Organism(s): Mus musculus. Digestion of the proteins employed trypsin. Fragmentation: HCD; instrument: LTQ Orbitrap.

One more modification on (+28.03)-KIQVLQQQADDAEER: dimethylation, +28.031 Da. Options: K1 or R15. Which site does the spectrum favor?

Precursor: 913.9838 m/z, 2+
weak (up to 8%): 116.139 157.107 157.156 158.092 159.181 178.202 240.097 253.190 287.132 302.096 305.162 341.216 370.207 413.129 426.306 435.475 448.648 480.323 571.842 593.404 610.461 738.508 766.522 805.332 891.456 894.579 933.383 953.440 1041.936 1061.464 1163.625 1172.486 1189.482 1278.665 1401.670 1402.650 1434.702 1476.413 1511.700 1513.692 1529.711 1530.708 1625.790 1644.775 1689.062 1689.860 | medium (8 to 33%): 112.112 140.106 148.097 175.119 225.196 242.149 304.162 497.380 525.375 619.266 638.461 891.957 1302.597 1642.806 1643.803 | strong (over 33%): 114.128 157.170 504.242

The site of modification is K1; the peptide is (+28.03)-K(+28.03)IQVLQQQADDAEER. With the modification on K1 there is a fit to y2 at 304.162, y4 at 504.242 and y5 at 619.266; with it on R15 there is not.

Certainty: 0.90
Assignments: y1-H2O (157.107) | a1 (157.170) | y1-NH3 (158.092) | y1 (175.119) | internal IQ (242.149) | y2-NH3 (287.132) | y2 (304.162) | internal IQV (341.216) | internal LQQ (370.207) | b3 (426.306) | a4 (497.380) | y4 (504.242) | b4 (525.375) | a5 (610.461) | y5 (619.266) | b5 (638.461) | b6 (766.522) | y7 (805.332) | b7 (894.579) | y8 (933.383) | y9 (1061.464) | y10-NH3 (1172.486) | y11 (1302.597) | y12 (1401.670) | y13-H2O (1511.700) | y13 (1529.711) | y13 13C (1530.708) | y14-NH3 (1625.790) | y14 (1642.806) | y14 13C (1643.803)